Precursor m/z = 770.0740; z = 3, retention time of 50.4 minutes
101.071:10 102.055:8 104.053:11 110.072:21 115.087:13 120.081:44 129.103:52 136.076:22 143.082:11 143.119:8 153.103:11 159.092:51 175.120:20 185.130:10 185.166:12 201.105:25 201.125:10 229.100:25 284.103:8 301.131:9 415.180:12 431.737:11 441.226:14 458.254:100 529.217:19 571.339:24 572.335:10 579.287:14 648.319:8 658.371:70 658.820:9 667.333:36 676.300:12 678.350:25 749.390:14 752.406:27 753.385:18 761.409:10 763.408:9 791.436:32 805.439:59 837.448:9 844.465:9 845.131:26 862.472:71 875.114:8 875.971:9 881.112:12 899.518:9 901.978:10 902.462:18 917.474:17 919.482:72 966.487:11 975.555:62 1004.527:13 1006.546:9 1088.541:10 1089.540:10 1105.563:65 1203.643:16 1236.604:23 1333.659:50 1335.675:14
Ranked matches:
1. TADKYVIALPMWNFSIPWR: 0.99
Mods: none; Formula: C111H162N26O26S; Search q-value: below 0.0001; Protein: FMN-dependent NADH:quinone oxidoreductase (azoR, Q728Q5); Residues: 88-106; Taxon: Nitratidesulfovibrio vulgaris; Order taken from the database: T1-Y5, P17-W18
Fragment ions:
M immonium	104.053
F immonium	120.081
Y immonium	136.076
W immonium	159.092
y1	175.120
internal IA	185.130
internal PM-CO	201.105
internal SI	201.125
internal PM	229.100
internal WN	301.131
internal PMW	415.180
b8++	431.737
y3-NH3	441.226
y3	458.254
y4	571.339
b5	579.287
y5	658.371
y10-NH3++	658.820
y10++	667.333
internal PMWNF	676.300
b6	678.350
b7	791.436
y6	805.439
b8-H2O	844.465
b8	862.472
y7-NH3	902.462
b16-NH3++	917.474
y7	919.482
b9	975.555
y8-NH3	1088.541
y8-NH3 isotope	1089.540
y8	1105.563
b11	1203.643
y9	1236.604
y10	1333.659

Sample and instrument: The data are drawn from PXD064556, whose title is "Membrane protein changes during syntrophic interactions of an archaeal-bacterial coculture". Organisms in this study: Nitratidesulfovibrio vulgaris str. Hildenborough and Methanococcus maripaludis S2. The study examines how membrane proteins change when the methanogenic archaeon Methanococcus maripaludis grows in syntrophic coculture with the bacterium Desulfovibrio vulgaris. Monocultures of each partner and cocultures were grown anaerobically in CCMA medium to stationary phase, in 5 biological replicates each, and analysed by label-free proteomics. The sample: material: whole cells; medium: CCMA medium, anaerobic, 37 °C; time: stationary phase. enzyme=trypsin. Peptides were fragmented with HCD and the spectra were recorded on Orbitrap Exploris 480.